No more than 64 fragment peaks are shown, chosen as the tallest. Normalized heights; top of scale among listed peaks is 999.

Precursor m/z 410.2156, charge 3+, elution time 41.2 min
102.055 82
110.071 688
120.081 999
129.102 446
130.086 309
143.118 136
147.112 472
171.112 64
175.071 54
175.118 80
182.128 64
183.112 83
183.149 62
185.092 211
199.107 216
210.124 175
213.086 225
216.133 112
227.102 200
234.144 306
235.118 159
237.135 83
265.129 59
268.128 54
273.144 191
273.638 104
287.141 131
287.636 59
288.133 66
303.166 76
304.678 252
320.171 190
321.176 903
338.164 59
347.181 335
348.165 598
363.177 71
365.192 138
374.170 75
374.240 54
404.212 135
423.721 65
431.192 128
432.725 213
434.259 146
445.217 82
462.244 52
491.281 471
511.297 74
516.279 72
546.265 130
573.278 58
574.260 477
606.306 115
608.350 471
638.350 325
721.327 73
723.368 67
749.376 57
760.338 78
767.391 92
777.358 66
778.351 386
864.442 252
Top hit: QVHPEFGISSK
Certainty: near certain, 99%
Alternatives: none found
Modifications: none; Formula: C55H85N15O17; Monoisotopic mass: 1227.6248 Da; Precursor mass error: +0.1 ppm; Explained intensity: 78%; Bonds covered: 8 of 10; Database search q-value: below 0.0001; Measured neutral mass: 1227.625 Da
Explained peaks:
mz,ion
102.055,imm. E
110.071,imm. H
120.081,imm. F
129.102,y1-H2O
130.086,y1-NH3
143.118,GI-CO internal
147.112,y1
171.112,GI internal
175.071,SS internal
199.107,PE-CO internal
210.124,b2-H2O
216.133,y2-H2O
227.102,PE internal
234.144,y2
235.118,HP internal
237.135,VH internal
287.141,b5-H2O++
287.636,b5-NH3++
303.166,y3-H2O
321.176,y3
347.181,b3-H2O
348.165,b3-NH3
365.192,b3
374.170,PEF internal
404.212,precursor-H2O+++
423.721,y8-H2O++
431.192,PEFG internal
432.725,y8++
434.259,y4
445.217,b4-NH3
462.244,b4
491.281,y5
573.278,b5-H2O
574.260,b5-NH3
638.350,y6
721.327,b6-NH3
749.376,y7-H2O
767.391,y7
777.358,b7-H2O
778.351,b7-NH3
864.442,y8

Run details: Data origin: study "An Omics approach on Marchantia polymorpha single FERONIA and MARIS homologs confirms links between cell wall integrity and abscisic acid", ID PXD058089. The sample analysed here came from Marchantia polymorpha. The enzyme used for digestion was trypsin. Run on Q Exactive Plus, fragmented with HCD.